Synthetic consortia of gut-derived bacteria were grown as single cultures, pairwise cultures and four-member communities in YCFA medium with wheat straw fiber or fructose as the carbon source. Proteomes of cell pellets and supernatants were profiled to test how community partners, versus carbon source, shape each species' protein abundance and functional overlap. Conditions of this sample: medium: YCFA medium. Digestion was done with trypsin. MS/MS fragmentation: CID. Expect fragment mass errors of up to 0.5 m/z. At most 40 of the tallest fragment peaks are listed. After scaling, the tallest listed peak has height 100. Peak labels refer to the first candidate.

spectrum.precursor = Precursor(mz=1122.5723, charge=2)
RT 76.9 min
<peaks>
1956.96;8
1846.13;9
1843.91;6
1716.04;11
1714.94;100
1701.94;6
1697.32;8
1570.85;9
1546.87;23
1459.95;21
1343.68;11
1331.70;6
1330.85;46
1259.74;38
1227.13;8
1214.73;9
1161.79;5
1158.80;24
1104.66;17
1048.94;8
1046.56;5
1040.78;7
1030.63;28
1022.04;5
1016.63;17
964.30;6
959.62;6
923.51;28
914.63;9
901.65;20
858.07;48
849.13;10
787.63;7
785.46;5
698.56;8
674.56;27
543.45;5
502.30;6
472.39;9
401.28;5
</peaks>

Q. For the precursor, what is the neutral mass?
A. Mass (neutral) 2243.130 Da, computed as (m/z − 1.00728) × 2.

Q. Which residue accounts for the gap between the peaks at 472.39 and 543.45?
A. Measured gap 71.06 versus residue mass 71.04: a match to alanine (A).

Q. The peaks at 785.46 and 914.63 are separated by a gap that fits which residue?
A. Taking the difference yields 129.17, in agreement with glutamate (E), residue mass 129.04.

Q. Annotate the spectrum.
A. 1714.94 = y16; 858.07 = y16²⁺; 1330.85 = y12; 1259.74 = y11; 923.51 = y17²⁺; 1030.63 = y9; 674.56 = y6; 1158.80 = y10; 1546.87 = y14; 1459.95 = y13; 901.65 = y8; 1016.63 = y19²⁺; 1716.04 = y16 13C; 1343.68 = b13; 849.13 = y16-H2O²⁺; 914.63 = b9; 1846.13 = y17; 1570.85 = b15; 472.39 = y4; 1214.73 = b12; 698.56 = b7; 1956.96 = b19; 787.63 = y7; 1843.91 = b18; 1701.94 = b16; 502.30 = a5; 1331.70 = y12 13C; 785.46 = b8; 543.45 = y5; 401.28 = y3

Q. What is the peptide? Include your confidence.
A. IVGEMPASEATQENIMAAILR
Reliability: secure
Lower-ranked matches: none in contention

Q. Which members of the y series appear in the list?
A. y3, y4, y5, y6, y7, y8, y9, y10, y11, y12, y13, y14, y16, y17 and y19.

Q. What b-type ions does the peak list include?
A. b7, b8, b9, b12, b13, b15, b16, b18 and b19.

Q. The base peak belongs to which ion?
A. m/z 1714.94: y16, the last 16 residues (PASEATQENIMAAILR), charge 1+.